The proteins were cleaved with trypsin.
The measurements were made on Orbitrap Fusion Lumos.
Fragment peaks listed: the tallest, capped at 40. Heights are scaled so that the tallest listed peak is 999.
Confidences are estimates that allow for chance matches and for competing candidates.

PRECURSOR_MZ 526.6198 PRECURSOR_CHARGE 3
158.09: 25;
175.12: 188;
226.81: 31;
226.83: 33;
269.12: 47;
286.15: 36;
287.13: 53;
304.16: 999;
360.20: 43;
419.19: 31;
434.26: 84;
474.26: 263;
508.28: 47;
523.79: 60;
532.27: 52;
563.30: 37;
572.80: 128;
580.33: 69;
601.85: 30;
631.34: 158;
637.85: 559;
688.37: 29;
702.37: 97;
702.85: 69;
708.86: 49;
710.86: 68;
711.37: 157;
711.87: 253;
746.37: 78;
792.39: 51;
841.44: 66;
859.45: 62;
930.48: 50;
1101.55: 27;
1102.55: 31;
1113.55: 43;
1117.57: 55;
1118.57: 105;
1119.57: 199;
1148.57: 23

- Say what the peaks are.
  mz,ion
175.12,y1 +R
304.16,y2 +E
419.19,y3 +D
532.27,y4 +L
631.34,y5 +V
746.37,y6 +D
859.45,y7 +L
508.28,y8++ +R
572.80,y9++ +E
434.26,b1 +(+304.21)-E
563.30,b2 +E
360.20,b3++ +R
474.26,b5++ +LD
523.79,b6++ +V
580.33,b7++ +L
637.85,b8++ +D
702.37,b9++ +E
158.09,y1-NH3
286.15,y2-H2O
287.13,y2-NH3
841.44,y7-H2O
930.48,b5-NH3

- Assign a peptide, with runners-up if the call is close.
  (+304.21)-EERLDVLDER (99%)

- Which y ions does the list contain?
  y1, y2, y3, y4, y5, y6, y7, y8 and y9.

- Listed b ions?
  b1, b2, b3, b5, b6, b7, b8 and b9.

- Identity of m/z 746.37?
  m/z 746.37 = y6; the last 6 residues (DVLDER), charge 1+.

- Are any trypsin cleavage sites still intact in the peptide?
  1 missed, following R3.